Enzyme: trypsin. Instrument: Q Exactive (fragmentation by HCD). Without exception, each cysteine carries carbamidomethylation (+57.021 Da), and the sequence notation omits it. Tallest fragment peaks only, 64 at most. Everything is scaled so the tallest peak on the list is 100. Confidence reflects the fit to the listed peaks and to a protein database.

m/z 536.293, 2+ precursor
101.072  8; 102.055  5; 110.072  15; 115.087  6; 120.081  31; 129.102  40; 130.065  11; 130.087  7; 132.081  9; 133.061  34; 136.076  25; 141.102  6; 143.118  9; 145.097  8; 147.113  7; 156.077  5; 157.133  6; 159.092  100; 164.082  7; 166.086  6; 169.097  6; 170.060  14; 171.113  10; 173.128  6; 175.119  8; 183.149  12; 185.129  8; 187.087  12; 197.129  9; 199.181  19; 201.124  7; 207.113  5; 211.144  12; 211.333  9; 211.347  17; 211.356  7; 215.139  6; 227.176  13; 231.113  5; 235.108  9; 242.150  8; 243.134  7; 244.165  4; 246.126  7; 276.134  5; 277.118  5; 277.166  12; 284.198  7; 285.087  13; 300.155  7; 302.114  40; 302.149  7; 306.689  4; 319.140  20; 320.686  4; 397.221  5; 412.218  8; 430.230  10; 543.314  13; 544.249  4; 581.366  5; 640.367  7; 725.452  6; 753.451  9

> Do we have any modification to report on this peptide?
No reportable modification.

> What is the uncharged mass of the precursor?
From (m/z − 1.00728) × 2 we get 1070.571 Da.

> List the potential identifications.
TAKELPIWN [98%]

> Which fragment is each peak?
159.092 immonium W, 302.114 y2-NH3, 133.061 y1, 319.140 y2, 543.314 b5, 430.230 b4, 753.451 b7, 412.218 b4-H2O, 145.097 a2, 640.367 b6, 725.452 a7, 397.221 PIW internal, 102.055 immonium E, 320.686 b6²⁺